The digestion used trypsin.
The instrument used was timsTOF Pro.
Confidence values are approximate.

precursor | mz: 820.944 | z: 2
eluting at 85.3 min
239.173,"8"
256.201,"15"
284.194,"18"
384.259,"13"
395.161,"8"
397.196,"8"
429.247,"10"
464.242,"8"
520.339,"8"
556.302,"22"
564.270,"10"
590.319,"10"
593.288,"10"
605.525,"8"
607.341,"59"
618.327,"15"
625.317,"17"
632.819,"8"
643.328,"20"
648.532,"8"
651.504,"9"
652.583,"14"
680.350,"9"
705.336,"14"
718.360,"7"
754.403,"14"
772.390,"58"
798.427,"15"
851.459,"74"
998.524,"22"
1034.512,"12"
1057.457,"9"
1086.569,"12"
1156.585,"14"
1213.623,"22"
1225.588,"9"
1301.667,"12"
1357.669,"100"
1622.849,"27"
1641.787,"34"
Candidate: [Carbamidomethyl]-LIGSGASFPFPLYSK
Reliability: less likely
Measured neutral mass: 1639.873 Da
Matched peaks:
m/z 256.201: a2
m/z 284.194: b2
m/z 556.302: b6
m/z 590.319: y5-NH3
m/z 607.341: y5
m/z 625.317: b7-H2O
m/z 643.328: b7
m/z 754.403: y6
m/z 772.390: b8-H2O
m/z 851.459: y7
m/z 998.524: y8
m/z 1034.512: b10
m/z 1156.585: y10
m/z 1213.623: y11
m/z 1357.669: y13